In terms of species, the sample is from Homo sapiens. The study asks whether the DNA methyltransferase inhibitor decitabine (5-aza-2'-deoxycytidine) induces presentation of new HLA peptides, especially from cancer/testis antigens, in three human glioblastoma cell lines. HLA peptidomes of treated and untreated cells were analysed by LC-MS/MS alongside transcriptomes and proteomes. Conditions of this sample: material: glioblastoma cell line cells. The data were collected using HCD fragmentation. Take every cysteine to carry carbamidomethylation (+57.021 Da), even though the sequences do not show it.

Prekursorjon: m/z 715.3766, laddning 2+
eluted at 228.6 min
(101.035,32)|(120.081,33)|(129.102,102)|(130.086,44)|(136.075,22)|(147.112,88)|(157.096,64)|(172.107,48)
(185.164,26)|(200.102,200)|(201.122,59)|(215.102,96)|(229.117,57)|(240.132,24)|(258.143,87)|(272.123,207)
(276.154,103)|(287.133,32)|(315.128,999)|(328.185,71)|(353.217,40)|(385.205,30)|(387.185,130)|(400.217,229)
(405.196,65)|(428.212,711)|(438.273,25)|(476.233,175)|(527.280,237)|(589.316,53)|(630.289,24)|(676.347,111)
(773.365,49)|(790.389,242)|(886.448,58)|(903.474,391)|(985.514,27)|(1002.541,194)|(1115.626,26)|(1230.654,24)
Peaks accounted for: b1 = 101.035 | y1-H2O = 129.102 | y1-NH3 = 130.086 | y1 = 147.112 | a2 = 172.107 | b2 = 200.102 | SL internal = 201.122 | VD internal = 215.102 | DL internal = 229.117 | y2-H2O = 258.143 | y2 = 276.154 | a3 = 287.133 | b3 = 315.128 | VDL internal = 328.185 | y3-H2O = 387.185 | a4 = 400.217 | y3 = 405.196 | b4 = 428.212 | y4 = 476.233 | b5 = 527.280 | y5 = 589.316 | y6 = 676.347 | y7-NH3 = 773.365 | y7 = 790.389 | y8-NH3 = 886.448 | y8 = 903.474 | y9-NH3 = 985.514 | y9 = 1002.541 | y10 = 1115.626 | y11 = 1230.654
Sequences that fit:
1. (+43.01)-GVDLVLNSLAEEK (confidence 0.99)
Modifications: carbamylation on the N-terminus
Molecular formula: C61H104N16O23
Calculated mass: 1428.7460 Da
Intensity explained: 91%
Backbone bonds with an ion: 12 of 12
Protein match: Fatty acid synthase (FASN, P49327)
Residues the ladder does not order: none